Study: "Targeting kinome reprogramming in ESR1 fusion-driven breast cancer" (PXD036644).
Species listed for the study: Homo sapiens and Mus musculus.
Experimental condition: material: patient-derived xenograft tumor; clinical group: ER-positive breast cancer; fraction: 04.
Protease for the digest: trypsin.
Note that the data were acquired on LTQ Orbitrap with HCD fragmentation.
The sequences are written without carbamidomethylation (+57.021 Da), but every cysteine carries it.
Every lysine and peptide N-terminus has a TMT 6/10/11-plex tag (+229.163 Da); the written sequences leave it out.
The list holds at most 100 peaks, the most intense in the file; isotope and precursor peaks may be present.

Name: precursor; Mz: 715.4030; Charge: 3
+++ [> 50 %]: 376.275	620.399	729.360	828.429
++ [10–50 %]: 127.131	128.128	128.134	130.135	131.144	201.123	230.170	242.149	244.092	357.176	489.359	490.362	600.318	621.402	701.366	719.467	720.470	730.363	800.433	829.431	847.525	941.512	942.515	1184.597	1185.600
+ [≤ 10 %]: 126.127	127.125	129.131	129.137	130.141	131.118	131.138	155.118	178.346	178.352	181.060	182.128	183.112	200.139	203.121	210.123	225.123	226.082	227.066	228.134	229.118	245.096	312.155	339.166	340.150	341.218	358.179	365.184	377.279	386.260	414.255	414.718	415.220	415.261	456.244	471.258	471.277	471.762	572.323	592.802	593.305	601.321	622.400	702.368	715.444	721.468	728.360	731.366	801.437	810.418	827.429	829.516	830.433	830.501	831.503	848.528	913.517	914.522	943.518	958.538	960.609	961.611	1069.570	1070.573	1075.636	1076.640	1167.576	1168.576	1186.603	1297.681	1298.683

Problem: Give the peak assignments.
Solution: y1+ (376.275); y2+ (489.359); y3+ (620.399); y4+ (719.467); y5+ (847.525); y6+ (960.609); y7+ (1075.636); b2+ (414.255); b3+ (471.277); b4+ (600.318); b5+ (729.360); b6+ (828.429); b7+ (941.512); b8+ (1069.570); b9+ (1184.597); b10+ (1297.681); y5-NH3+ (830.501); b6-H2O+ (810.418); b9-NH3+ (1167.576); a2+ (386.260); a4+ (572.323); a5+ (701.366); a6+ (800.433); a7+ (913.517); int. QV-CO (200.139); int. EV-CO (201.123); int. QV (228.134); int. EV (229.118); int. LQ (242.149); int. QD (244.092); int. VLQ (341.218); int. LQD (357.176); int. VLQD (456.244); intact tag (230.170); tag reporter (126.127); tag reporter (127.125); tag reporter (127.131); tag reporter (128.128); tag reporter (128.134); tag reporter (129.131); tag reporter (129.137); tag reporter (130.135); tag reporter (130.141); tag reporter (131.138); tag reporter (131.144); int. QD isotope (245.096); int. LQD isotope (358.179); y1+ isotope (377.279); y2+ isotope (490.362); b4+ isotope (601.321); y3+ isotope (621.402); y3+ 2nd isotope (622.400); a5+ isotope (702.368); y4+ isotope (720.470); y4+ 2nd isotope (721.468); b5+ isotope (730.363); b5+ 2nd isotope (731.366); a6+ isotope (801.437); b6+ isotope (829.431); b6+ 2nd isotope (830.433); y5-NH3+ isotope (831.503); y5+ isotope (848.528); a7+ isotope (914.522); b7+ isotope (942.515); b7+ 2nd isotope (943.518); y6+ isotope (961.611); b8+ isotope (1070.573); y7+ isotope (1076.640); b9-NH3+ isotope (1168.576); b9+ isotope (1185.600); b9+ 2nd isotope (1186.603); b10+ isotope (1298.683)

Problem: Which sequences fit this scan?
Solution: PSGEEVLQDIQVMLK [confident]

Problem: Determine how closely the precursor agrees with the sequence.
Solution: Calculation gives m/z 715.4061, hence an error of -4.3 ppm.